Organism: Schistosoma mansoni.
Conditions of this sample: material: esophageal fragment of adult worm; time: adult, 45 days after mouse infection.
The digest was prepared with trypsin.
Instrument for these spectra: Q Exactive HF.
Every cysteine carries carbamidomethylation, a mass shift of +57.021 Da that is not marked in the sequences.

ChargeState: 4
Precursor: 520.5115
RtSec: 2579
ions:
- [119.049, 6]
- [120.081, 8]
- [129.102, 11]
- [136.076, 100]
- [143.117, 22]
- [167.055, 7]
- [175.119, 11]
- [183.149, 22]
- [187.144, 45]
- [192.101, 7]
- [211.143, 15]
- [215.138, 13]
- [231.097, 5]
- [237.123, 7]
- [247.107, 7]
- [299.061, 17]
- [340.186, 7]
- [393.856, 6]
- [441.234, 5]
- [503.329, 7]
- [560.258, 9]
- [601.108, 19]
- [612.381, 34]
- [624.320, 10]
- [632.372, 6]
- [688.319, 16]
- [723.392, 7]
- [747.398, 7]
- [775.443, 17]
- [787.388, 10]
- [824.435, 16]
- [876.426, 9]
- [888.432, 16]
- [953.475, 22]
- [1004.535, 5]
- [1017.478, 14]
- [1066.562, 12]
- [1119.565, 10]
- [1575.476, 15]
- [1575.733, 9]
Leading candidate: TLEEIM[Oxidation]NLDKEDESLRK
Certainty: probable, 90%
Modified residues: oxidation on M6
Calculated mass: 2078.0202 Da
Precursor mass error: -1.6 ppm
Explained intensity: 18%
Backbone bonds with an ion: 6 of 16
Source protein: Rho GDP-dissociation inhibitor-related (G4VK76)
Residues: 26-42
Species: Schistosoma mansoni
Observed mass: 2078.017 Da
Residues the ladder does not order: T1-L2, E3-L8, K10-E11, S14-K17
Peak labels:
129.10  y1-H2O
187.14  a2
215.14  b2
503.33  y4
632.37  y5
747.40  y6
1004.54  y8
1119.57  y9
Looks chimeric with: GLYPLETVQTM[Oxidation]HR/3 at m/z 520.93, with y1 175.12, y4 560.26, y5 688.32, y6 787.39, y7 888.43, y8 1017.48